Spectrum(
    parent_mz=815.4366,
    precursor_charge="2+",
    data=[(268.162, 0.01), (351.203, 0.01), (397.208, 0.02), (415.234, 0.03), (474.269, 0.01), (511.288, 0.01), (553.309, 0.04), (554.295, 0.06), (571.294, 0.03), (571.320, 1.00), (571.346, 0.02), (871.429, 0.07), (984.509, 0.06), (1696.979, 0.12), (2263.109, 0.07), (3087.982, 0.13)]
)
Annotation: 474.269: y4; 571.320: y5 +P; 871.429: y8 +AND; 984.509: y9 +L; 553.309: y5-H2O; 554.295: y5-NH3; 268.162: b3-H2O; 415.234: b4-H2O; 397.208: PAVE internal
Peptide call: SVVFVNLANDPAVER
Probability: 0.90
Formula: C72H116N20O23
Calculated monoisotopic mass: 1628.8522 Da
Share of listed intensity explained: 77%
Cleavages seen: 4 of 14
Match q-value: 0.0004
Neutral mass: 1628.859 Da
Order not shown by the fragments: S1-N6, A8-D10, A12-R15

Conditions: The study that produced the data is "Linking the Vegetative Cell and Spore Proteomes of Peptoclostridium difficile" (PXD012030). The sample was taken from Clostridioides difficile 630. Proteolysis was carried out with trypsin.